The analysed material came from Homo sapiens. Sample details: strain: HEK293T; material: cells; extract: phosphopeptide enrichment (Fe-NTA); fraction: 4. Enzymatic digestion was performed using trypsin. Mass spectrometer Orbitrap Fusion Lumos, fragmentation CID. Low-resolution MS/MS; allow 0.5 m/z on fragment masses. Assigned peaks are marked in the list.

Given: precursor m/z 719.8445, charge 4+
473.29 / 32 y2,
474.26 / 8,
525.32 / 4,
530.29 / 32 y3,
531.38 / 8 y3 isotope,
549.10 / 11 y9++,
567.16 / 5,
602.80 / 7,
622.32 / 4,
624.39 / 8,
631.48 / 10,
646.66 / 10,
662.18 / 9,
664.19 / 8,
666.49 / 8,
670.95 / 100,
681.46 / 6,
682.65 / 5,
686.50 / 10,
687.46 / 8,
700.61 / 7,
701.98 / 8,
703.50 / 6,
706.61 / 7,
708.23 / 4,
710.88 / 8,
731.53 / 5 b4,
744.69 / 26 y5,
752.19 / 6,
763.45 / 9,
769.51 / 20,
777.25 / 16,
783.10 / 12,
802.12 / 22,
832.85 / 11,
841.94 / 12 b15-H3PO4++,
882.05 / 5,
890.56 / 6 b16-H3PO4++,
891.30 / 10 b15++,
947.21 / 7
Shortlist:
- (+229.16)-DEEQSEADAGSGPPT(+79.97)PGPTTLGPK(+229.16) (prob. 60%)
- (+229.16)-DEEQSEADAGS(+79.97)GPPTPGPTTLGPK(+229.16) (prob. 15%)
- (+229.16)-DEEQS(+79.97)EADAGSGPPTPGPTTLGPK(+229.16) (prob. 5%)
The fragments leave the site open.
Protein's organism: Homo sapiens